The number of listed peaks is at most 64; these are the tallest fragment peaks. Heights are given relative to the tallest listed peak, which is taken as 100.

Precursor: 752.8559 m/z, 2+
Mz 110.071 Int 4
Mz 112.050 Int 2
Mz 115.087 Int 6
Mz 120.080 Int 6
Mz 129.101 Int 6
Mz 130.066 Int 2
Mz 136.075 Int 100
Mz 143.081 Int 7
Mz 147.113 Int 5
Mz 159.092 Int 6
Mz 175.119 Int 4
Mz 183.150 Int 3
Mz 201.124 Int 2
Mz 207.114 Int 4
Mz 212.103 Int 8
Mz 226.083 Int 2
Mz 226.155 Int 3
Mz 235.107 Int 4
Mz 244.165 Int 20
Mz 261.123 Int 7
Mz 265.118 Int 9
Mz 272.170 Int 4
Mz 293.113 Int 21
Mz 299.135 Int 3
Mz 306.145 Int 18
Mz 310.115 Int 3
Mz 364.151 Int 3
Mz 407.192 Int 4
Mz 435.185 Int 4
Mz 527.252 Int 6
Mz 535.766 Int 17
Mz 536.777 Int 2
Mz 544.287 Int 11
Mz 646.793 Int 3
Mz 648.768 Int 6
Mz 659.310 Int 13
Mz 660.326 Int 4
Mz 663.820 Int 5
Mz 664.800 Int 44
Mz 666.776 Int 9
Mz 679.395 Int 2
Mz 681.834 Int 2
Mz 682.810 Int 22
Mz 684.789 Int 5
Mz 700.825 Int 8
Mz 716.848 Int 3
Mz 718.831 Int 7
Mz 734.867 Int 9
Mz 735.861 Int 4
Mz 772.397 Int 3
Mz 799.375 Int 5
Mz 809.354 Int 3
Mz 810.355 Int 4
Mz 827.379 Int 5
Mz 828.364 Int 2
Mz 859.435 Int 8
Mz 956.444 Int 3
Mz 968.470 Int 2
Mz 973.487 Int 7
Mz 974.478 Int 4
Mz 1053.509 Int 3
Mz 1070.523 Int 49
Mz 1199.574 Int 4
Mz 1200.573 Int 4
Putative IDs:
1. AAYEPNSIDGGWPK (near certain, 99%)
Elemental formula: C68H97N17O22; Intensity explained: 62%; Cleavages seen: 9 of 13; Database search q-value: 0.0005; Residues the ladder does not order: P5-N6, G10-W12
Ion assignments:
Mz 110.071 Int 4 ?
Mz 112.050 Int 2 ?
Mz 115.087 Int 6 a2
Mz 120.080 Int 6 ?
Mz 129.101 Int 6 y1-H2O
Mz 130.066 Int 2 ?
Mz 136.075 Int 100 imm. Y
Mz 143.081 Int 7 b2
Mz 147.113 Int 5 y1
Mz 159.092 Int 6 imm. W
Mz 175.119 Int 4 ?
Mz 183.150 Int 3 ?
Mz 201.124 Int 2 internal SI
Mz 207.114 Int 4 internal AY-CO
Mz 212.103 Int 8 internal PN
Mz 226.083 Int 2 ?
Mz 226.155 Int 3 y2-H2O
Mz 235.107 Int 4 internal AY
Mz 244.165 Int 20 y2
Mz 261.123 Int 7 ?
Mz 265.118 Int 9 internal YE-CO
Mz 272.170 Int 4 ?
Mz 293.113 Int 21 internal YE
Mz 299.135 Int 3 internal PNS
Mz 306.145 Int 18 b3
Mz 310.115 Int 3 ?
Mz 364.151 Int 3 internal AYE
Mz 407.192 Int 4 a4
Mz 435.185 Int 4 b4
Mz 527.252 Int 6 ?
Mz 535.766 Int 17 y10²⁺
Mz 536.777 Int 2 ?
Mz 544.287 Int 11 y5
Mz 646.793 Int 3 ?
Mz 648.768 Int 6 ?
Mz 659.310 Int 13 y6
Mz 660.326 Int 4 ?
Mz 663.820 Int 5 ?
Mz 664.800 Int 44 ?
Mz 666.776 Int 9 ?
Mz 679.395 Int 2 ?
Mz 681.834 Int 2 ?
Mz 682.810 Int 22 ?
Mz 684.789 Int 5 ?
Mz 700.825 Int 8 ?
Mz 716.848 Int 3 ?
Mz 718.831 Int 7 ?
Mz 734.867 Int 9 ?
Mz 735.861 Int 4 ?
Mz 772.397 Int 3 y7
Mz 799.375 Int 5 ?
Mz 809.354 Int 3 ?
Mz 810.355 Int 4 ?
Mz 827.379 Int 5 ?
Mz 828.364 Int 2 ?
Mz 859.435 Int 8 y8
Mz 956.444 Int 3 y9-NH3
Mz 968.470 Int 2 ?
Mz 973.487 Int 7 ?
Mz 974.478 Int 4 ?
Mz 1053.509 Int 3 ?
Mz 1070.523 Int 49 y10
Mz 1199.574 Int 4 y11
Mz 1200.573 Int 4 y11 M+1

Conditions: Proteolytic enzyme: trypsin. The spectra come from Orbitrap Exploris 480, and fragmentation was by HCD.